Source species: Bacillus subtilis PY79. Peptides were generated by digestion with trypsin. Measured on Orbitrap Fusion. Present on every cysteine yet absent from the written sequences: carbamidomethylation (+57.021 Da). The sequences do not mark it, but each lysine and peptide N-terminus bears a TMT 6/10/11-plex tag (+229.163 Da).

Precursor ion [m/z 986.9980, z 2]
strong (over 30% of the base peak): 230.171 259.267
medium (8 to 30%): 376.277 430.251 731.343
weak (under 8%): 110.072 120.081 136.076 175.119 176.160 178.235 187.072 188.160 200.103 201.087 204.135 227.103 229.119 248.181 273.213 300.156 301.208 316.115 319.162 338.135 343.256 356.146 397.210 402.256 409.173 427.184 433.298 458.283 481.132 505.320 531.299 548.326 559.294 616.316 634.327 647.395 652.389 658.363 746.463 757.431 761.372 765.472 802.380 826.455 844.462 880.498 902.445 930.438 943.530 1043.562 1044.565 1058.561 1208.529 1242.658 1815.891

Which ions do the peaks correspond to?
230.171 is tag ion; 731.343 is b5; 376.277 is y1; 430.251 is b2; 301.208 is b1; 1208.529 is b9; 765.472 is y4; 559.294 is b3; 802.380 is b6; 505.320 is y2; 652.389 is y3; 273.213 is a1; 1242.658 is y8; 930.438 is b7; 531.299 is a3; 616.316 is b4; 402.256 is a2; 136.076 is imm. Y; 880.498 is y5; 120.081 is imm. F; 902.445 is a7; 316.115 is internal EEG; 1044.565 is y6 13C; 1043.562 is y6

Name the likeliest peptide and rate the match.
1. AEEGN[Deamidated]AQYDLFEK, 99%

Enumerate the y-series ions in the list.
y1, y2, y3, y4, y5, y6 and y8.

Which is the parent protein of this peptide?
Putative monooxygenase YcnE (ycnE, P94425), residues 31 to 43.